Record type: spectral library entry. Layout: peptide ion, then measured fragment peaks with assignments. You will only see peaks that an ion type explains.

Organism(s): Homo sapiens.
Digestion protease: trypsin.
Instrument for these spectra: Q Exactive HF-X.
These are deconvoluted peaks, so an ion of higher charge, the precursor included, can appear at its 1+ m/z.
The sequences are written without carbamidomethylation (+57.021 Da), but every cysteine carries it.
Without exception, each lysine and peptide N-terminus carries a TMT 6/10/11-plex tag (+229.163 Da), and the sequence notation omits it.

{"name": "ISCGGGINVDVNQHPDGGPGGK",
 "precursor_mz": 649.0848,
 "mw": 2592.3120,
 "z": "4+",
 "mz": [761.384, 913.497, 230.171, 701.417, 110.072, 704.361, 587.373, 186.124, 1506.754, 1050.555, 874.467, 343.255, 329.146, 647.340, 143.118, 644.394, 816.441, 988.509, 1032.546, 733.388, 376.277, 430.288, 214.119, 433.298, 490.320, 380.169, 294.190, 243.110, 187.108, 235.120, 315.260, 590.318, 171.113, 215.104, 228.135, 847.476, 846.472, 115.051, 270.109, 133.043, 562.321],
 "rel_int": [100, 80, 35, 26, 26, 21, 19, 14, 14, 13, 12, 11, 11, 11, 10, 10, 9, 9, 9, 9, 8, 7, 7, 6, 6, 5, 5, 5, 4, 4, 4, 4, 4, 4, 4, 3, 3, 2, 2, 2, 2],
 "ann": ["b6+", "y8+", "whole tag", "y6+", "imm. H", "b5+", "y4+", "internal-NV-CO", "y13+", "y9+", "b7+", "b1+", "internal-NVD", "b4+", "internal-GI-CO", "y5+", "y7+", "b8+", "y9-H2O+", "a6+", "y1+", "b2+", "internal-NV", "y2+", "y3+", "internal-NQH", "y4++", "internal-NQ", "internal-VD-CO", "internal-HP", "a1+", "b3+", "internal-GI", "internal-VD", "internal-IN", "a7+ isotope", "a7+", "internal-GG", "internal-PDG", "imm. C(cam)", "a3+"]}
Probability correct: 99%

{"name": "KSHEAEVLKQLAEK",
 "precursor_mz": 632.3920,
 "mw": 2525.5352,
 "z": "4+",
 "mz": [2526.548, 230.171, 1838.122, 1710.057, 1140.644, 110.071, 1810.126, 940.564, 376.277, 1239.712, 576.357, 1352.803, 783.526, 1951.204, 811.521, 1586.994, 912.569, 817.500, 505.319, 689.441, 1174.758, 1112.648, 587.429, 559.435, 1716.034, 674.461, 1386.913, 646.467],
 "rel_int": [100, 45, 34, 23, 19, 16, 13, 13, 11, 11, 10, 10, 10, 9, 8, 6, 5, 5, 5, 5, 4, 4, 4, 4, 4, 3, 3, 3],
 "ann": ["parent+", "whole tag", "b10+", "b9+", "b6+", "imm. H", "a10+", "b4+", "y1+", "b7+", "y3+", "b8+", "a3+", "b11+", "b3+", "y10+", "a4+", "y5+", "y2+", "y4+", "y6+", "a6+", "b1+", "a1+", "y11+", "b2+", "y8+", "a2+"]}
Probability correct: 99%

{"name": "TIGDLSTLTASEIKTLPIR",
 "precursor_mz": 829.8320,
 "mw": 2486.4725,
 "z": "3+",
 "mz": [230.171, 616.352, 175.119, 331.219, 385.257, 1285.809, 899.505, 1069.733, 1356.845, 401.204, 729.438, 1457.891, 102.055, 816.469, 2313.360, 798.458, 444.303, 1872.147, 1759.059, 368.230, 303.224, 2044.192, 286.140, 498.341, 1131.647, 1570.978, 1672.027, 373.208, 956.649, 2103.240, 2157.272, 1030.605, 1990.152, 158.093],
 "rel_int": [100, 33, 32, 20, 15, 14, 13, 11, 11, 11, 10, 10, 10, 9, 9, 8, 8, 7, 7, 7, 7, 5, 5, 5, 5, 5, 4, 4, 4, 4, 4, 4, 4, 3],
 "ann": ["whole tag", "b4+", "y1+", "b1+", "y3+", "y9+", "b7-H2O+", "y7+", "y10+", "internal-ASEI", "b5+", "y11+", "imm. E", "b6+", "b18+", "b6-H2O+", "b2+", "y15+", "y14+", "y3-NH3+", "a1+", "y17+", "internal-IGD", "y4+", "b9+", "y12+", "y13+", "internal-LTAS", "y6+", "b16+", "y18+", "b8+", "b15+", "y1-NH3+"]}
Probability correct: 99%